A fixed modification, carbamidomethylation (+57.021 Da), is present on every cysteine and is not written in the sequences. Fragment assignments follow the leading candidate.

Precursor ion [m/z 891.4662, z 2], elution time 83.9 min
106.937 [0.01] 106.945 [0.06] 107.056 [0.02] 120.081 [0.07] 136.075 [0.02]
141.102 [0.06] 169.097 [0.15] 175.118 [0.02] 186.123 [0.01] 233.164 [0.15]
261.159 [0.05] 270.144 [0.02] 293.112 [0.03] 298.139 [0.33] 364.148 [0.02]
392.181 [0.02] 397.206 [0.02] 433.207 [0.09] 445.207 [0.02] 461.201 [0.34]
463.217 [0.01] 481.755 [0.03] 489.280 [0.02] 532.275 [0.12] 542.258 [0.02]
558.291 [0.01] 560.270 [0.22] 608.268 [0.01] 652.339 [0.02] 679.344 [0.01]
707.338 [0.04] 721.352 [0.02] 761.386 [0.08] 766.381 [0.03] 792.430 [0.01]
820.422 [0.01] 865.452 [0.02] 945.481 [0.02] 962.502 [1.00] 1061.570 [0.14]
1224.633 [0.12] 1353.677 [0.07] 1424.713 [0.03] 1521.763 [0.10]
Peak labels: y1 175.118 | y5 489.280 | y6 652.339 | y7 766.381 | y8 865.452 | y9 962.502 | y9++ 481.755 | y10 1061.570 | y11 1224.633 | y12 1353.677 | y13 1424.713 | y14 1521.763 | y14++ 761.386 | b2 261.159 | b5 558.291 | b6 721.352 | b7 820.422 | y9-NH3 945.481 | a2 233.164 | a7 792.430 | int(PA-CO) 141.102 | int(PA) 169.097 | int(EY) 293.112 | int(PAE) 298.139 | int(AEY) 364.148 | int(EYV) 392.181 | int(PAEY) 461.201 | int(AEYV) 463.217 | int(PAEYV) 560.270 | imm. F 120.081 | imm. Y 136.075
Peptide call: FIPAEYVPVNYGGLSR - firm
Modifications: none | Molecular formula: C84H124N20O23 | Precursor mass error: +1.7 ppm | Bond coverage: 11 of 15 | Observed mass: 1780.918 Da | Order taken from the database: F1-I2, G12-S15

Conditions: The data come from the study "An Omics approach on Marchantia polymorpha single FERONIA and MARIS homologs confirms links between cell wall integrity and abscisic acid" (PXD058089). The material is from Marchantia polymorpha. The sample: run type: fraction series; material: thallus with rhizoids; pooled conditions: Tak-1, Tak-2, Mpfer-1, Mpmri-1; extract: strong cation exchange fractionation; fraction: SCX fraction 8. Enzyme: trypsin. Mass spectrometer Q Exactive Plus, fragmentation HCD.